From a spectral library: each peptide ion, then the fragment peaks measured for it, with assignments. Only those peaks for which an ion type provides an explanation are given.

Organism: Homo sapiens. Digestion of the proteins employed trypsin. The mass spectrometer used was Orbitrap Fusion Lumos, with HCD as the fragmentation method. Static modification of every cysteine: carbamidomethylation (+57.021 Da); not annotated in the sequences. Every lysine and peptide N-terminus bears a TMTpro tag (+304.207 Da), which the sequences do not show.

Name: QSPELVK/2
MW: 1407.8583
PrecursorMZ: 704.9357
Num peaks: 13
305.214 371 whole tag
405.278 175 a1
433.273 903 b1
434.290 481 y1-NH3
451.320 999 y1
520.305 585 b2
550.388 293 y2
663.472 168 y3
746.400 261 b4
859.484 270 b5
889.567 504 y5
958.551 235 b6
976.598 305 y6
Posterior probability: 95%

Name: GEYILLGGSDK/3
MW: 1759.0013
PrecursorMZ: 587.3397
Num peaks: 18
136.075 61 imm Y
305.214 65 whole tag
346.698 28 y4-H2O++
375.209 30 y5-H2O++
384.215 51 y5++
440.757 50 y6++
451.319 672 y1
491.278 69 b2
566.346 130 y2
653.378 90 y3
654.341 375 b3
710.399 132 y4
739.428 63 a4
749.411 67 b4-H2O
767.423 999 b4
862.496 30 b5-H2O
880.508 532 b5
993.591 28 b6
Posterior probability: 99%